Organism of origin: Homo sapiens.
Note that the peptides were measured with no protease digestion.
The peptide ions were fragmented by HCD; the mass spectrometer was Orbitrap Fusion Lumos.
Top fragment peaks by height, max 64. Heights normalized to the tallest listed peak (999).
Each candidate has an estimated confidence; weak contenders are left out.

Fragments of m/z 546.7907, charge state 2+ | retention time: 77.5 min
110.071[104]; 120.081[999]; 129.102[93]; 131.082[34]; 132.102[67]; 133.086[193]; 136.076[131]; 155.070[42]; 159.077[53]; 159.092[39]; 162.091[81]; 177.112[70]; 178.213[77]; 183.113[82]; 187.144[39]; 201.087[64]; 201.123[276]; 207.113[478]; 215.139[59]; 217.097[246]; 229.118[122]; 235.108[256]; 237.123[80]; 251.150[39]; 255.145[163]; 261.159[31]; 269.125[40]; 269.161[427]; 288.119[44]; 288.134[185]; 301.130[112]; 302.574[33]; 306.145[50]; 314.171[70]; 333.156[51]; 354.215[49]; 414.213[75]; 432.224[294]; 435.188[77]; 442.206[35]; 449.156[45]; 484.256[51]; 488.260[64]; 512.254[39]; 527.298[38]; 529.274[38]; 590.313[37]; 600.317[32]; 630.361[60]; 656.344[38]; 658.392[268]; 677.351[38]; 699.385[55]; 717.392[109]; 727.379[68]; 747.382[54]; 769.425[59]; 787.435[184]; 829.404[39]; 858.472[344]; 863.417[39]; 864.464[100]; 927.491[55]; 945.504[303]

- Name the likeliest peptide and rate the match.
  FSAEIIYHL
Chance of being right: 99%

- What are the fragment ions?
  132.102 y1+, 269.161 y2+, 432.224 y3+, 658.392 y5+, 787.435 y6+, 858.472 y7+, 945.504 y8+, 235.108 b2+, 306.145 b3+, 435.188 b4+, 251.150 y2-H2O+, 414.213 y3-H2O+, 527.298 y4-H2O+, 769.425 y6-H2O+, 927.491 y8-H2O+, 217.097 b2-H2O+, 288.134 b3-H2O+, 207.113 a2+, 131.082 internal-SA-CO, 159.077 internal-SA, 201.087 internal-AE, 288.119 internal-SAE, 301.130 internal-YH, 314.171 internal-AEI, 110.071 immonium H, 120.081 immonium F, 136.076 immonium Y

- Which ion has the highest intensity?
  Ion: immonium F. m/z: 120.081. Corresponds to the immonium ion of phenylalanine.

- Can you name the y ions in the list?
  y1, y2, y3, y5, y6, y7 and y8.

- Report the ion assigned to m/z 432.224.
  m/z 432.224 is assigned as y3+, that is, the last 3 residues (YHL), charge 1+.